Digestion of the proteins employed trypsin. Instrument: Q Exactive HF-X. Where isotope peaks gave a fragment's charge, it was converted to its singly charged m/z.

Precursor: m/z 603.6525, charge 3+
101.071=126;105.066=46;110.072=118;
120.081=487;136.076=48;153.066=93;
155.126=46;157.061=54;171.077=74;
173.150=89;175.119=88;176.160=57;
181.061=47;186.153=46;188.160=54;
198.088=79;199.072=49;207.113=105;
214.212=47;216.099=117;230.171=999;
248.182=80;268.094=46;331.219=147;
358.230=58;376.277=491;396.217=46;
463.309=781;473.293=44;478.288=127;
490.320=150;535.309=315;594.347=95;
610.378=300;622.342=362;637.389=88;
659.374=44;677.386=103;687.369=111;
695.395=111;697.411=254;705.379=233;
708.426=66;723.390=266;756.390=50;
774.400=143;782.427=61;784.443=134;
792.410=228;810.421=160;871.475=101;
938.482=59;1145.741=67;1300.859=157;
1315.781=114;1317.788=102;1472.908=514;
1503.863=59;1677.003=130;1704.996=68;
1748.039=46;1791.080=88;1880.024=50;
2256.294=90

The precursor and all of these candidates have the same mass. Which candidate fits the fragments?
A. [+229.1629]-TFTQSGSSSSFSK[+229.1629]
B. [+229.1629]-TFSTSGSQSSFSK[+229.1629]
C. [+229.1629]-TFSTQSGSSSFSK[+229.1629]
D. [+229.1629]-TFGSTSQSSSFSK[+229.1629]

(D)

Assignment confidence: 99%
Fragment matches:
- Q immonium, 101.071
- F immonium, 120.081
- internal SQ-H2O, 198.088
- internal SQ, 216.099
- cleaved tag, 230.171
- b_1, 331.219
- y_1, 376.277
- y_2, 463.309
- b_2, 478.288
- b_3, 535.309
- a_4, 594.347
- y_3, 610.378
- b_4, 622.342
- a_5, 695.395
- y_4, 697.411
- b_5-H2O, 705.379
- b_5, 723.390
- a_6, 782.427
- y_5, 784.443
- b_6-H2O, 792.410
- b_6, 810.421
- y_6, 871.475
- b_7, 938.482